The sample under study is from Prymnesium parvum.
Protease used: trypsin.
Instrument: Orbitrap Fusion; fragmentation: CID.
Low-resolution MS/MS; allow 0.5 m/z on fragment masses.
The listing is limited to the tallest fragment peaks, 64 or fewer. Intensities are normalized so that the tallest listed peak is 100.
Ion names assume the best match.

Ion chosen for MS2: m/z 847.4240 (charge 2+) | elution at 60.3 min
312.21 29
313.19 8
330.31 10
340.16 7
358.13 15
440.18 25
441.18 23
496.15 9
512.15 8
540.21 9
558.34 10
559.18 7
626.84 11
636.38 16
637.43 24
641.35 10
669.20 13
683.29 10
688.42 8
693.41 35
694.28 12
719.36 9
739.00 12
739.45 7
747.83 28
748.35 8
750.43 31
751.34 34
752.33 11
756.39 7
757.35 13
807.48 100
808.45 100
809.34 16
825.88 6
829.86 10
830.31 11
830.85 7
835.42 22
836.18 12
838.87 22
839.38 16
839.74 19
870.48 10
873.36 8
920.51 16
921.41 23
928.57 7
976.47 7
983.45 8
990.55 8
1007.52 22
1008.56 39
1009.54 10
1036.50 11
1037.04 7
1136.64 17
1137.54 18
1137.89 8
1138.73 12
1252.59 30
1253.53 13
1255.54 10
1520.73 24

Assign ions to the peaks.
440.18 = y(3) +QHR, 636.38 = y(5) +PV, 693.41 = y(6) +G, 750.43 = y(7) +G, 807.48 = y(8) +G, 920.51 = y(9) +L, 1007.52 = y(10) +S, 1136.64 = y(11) +E, 330.31 = b(3) +TVE, 558.34 = b(5) +LD, 990.55 = y(10)-17, 540.21 = b(5)-18, 756.39 = b(7)-18, 757.35 = b(7)-17, 983.45 = b(10)-18, 1137.54 = b(12)-18, 312.21 = y(2) or b(3)-18, 694.28 = y(6) M+1

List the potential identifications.
TVELDESLGGGPVQHR
Reliability: 0.99

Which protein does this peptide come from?
HP domain-containing protein (AB1Y20_017897, A0AB34JQ23), residues 96 to 111.

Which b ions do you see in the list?
b3 and b5.

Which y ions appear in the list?
y3, y5, y6, y7, y8, y9, y10 and y11.

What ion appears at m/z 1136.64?
The peak at m/z 1136.64 is the ion y(11), which here means the last 11 residues (ESLGGGPVQHR), charge 1+.